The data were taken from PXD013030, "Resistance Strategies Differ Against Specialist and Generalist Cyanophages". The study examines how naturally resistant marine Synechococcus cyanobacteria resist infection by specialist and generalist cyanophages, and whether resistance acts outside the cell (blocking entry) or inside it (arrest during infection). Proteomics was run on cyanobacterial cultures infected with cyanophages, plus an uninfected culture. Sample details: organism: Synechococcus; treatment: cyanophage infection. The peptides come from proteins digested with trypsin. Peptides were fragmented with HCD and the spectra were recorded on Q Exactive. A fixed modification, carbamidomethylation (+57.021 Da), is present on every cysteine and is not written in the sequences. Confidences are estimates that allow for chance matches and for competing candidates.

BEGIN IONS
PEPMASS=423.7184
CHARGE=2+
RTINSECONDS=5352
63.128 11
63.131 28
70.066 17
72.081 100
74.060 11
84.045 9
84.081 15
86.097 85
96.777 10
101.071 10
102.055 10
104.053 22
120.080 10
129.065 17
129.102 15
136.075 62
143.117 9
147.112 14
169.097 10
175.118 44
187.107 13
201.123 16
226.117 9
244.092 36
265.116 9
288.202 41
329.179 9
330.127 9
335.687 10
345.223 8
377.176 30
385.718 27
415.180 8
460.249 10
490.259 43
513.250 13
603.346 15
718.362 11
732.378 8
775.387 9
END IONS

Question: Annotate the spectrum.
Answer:
* 175.118 = y1
* 288.202 = y2
* 490.259 = y4
* 603.346 = y5
* 775.387 = y7
* 129.065 = b2
* 244.092 = b3
* 101.071 = a2
* 86.097 = L/I immonium

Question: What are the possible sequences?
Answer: AGDLDSLR
Chance of being right: 98%

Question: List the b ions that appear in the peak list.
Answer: b2 and b3.

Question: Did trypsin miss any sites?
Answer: It has none.

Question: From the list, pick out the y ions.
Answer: y1, y2, y4, y5 and y7.

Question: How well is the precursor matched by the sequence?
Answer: Calculated m/z 423.7194 implies an error of -2.4 ppm.